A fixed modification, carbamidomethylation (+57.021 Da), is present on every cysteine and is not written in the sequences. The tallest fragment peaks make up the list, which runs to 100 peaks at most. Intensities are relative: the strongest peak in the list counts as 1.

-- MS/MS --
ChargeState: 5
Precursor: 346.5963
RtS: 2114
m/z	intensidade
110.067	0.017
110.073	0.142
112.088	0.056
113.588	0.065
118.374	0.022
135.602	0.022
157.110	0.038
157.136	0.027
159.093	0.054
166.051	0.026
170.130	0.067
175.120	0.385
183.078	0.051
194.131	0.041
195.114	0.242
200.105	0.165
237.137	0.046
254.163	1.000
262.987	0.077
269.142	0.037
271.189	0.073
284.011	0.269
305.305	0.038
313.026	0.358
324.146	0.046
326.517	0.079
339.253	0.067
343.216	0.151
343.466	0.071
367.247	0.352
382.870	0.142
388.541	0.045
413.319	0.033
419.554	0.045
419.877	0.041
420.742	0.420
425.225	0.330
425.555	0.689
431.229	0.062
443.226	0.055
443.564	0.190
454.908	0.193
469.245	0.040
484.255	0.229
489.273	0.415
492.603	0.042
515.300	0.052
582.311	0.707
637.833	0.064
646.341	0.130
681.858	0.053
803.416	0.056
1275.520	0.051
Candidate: RPIAQWHSLRPPDR
Posterior probability: 0.99
Next best: -
Formula: C77H121N27O19; Calculated mass: 1727.9332 Da; Explained intensity: 62%
What each peak is: b2 = 254.163 | y9^2 = 582.311 | y7^2 = 420.742 | y8^2 = 489.273 | y1 = 175.120 | b3 = 367.247 | PP internal = 195.114 | y4 = 484.255 | y11^3 = 454.908 | AQ internal = 200.105 | Imm-H = 110.073 | y10^2 = 646.341 | y8^3 = 326.517 | a3 = 339.253 | y10-NH3^2 = 637.833 | y10^3 = 431.229 | Imm-R-NH3 = 112.088 | Imm-W = 159.093 | y11^2 = 681.858 | WH internal = 324.146 | b2-NH3 = 237.137 | y9^3 = 388.541 | y12^3 = 492.603 | y1-H2O = 157.110

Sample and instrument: The sample is from Homo sapiens. Digest: trypsin. Fragmentation type: HCD.